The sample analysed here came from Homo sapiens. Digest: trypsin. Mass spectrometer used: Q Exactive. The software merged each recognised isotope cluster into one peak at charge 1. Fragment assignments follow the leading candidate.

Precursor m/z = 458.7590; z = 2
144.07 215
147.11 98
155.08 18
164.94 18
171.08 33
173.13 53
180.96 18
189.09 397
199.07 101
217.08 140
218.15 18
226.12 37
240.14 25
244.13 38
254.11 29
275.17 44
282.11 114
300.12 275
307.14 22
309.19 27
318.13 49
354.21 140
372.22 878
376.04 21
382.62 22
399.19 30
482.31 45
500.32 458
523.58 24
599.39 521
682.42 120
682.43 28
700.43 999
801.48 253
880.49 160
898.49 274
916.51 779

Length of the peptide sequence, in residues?
9 residues.

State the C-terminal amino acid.
Lysine (K).

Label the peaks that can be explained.
147.11 (y1), 218.15 (y2), 275.17 (y3), 372.22 (y4), 500.32 (y5), 599.39 (y6), 700.43 (y7), 801.48 (y8), 217.08 (b2), 318.13 (b3), 354.21 (y4-H2O), 682.42 (y7-H2O), 199.07 (b2-H2O), 300.12 (b3-H2O), 399.19 (b4-H2O), 189.09 (a2), 916.51 (parent), 155.08 (int(PG)), 226.12 (int(PGA))

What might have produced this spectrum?
DTTVKPGAK
Est. probability: 0.99

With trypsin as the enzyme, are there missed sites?
Zero.